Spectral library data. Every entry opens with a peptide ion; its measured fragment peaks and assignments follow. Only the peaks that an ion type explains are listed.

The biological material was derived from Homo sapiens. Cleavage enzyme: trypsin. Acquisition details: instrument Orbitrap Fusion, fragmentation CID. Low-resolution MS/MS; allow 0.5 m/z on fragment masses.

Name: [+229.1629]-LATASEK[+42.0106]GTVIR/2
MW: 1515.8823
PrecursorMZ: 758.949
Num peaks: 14
343.00 36 b1
414.11 29 b2
487.19 34 a3
545.24 27 y5
586.28 21 b4
715.40 58 y6
749.96 100 prec-18(2+)
802.39 28 b6
931.46 29 y8
972.42 31 b7
1002.61 28 y9
1103.60 45 y10
1174.74 78 y11
1342.86 23 b11
Est. probability: 99%